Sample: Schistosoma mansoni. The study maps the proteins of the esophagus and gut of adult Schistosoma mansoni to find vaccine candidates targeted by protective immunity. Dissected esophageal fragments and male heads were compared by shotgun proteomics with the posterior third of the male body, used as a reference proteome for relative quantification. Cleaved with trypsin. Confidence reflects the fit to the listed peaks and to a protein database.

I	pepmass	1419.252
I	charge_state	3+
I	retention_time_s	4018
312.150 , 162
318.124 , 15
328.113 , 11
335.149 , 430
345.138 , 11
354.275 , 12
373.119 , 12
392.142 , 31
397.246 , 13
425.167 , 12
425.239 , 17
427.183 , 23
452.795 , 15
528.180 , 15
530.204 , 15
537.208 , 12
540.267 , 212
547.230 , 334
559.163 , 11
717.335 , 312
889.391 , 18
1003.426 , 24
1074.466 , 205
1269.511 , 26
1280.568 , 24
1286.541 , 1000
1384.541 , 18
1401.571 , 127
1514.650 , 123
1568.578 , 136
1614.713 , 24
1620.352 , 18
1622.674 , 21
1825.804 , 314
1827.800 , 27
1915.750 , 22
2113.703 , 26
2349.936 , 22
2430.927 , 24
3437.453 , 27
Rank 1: TQDSDM(+15.99)DGLLNHVDEDDDNDGIPDVLDPDANGDGIPDC(+57.02)R
Chance of being right: 0.90
Modifications: oxidation on M6 and carbamidomethylation on C38 | Backbone bonds with an ion: 11 of 38 | Residues the ladder does not order: T1-D3, S4-I22, P23-V25, P28-D29, G32-D33, G34-I35, P36-D37, C38-R39
Labelled peaks: y12 1286.541, y2 335.149, y4 547.230, y17 1825.804, y6 717.335, int. PDVLD 540.267, y10 1074.466, y13 1401.571, y14 1514.650, y12-NH3 1269.511, y9 1003.426, b22 2430.927, y8 889.391, y13-NH3 1384.541, int. IPDV 425.239, y4-NH3 530.204, y2-NH3 318.124, int. PDC(+57.02) 373.119, b3-NH3 328.113, b3 345.138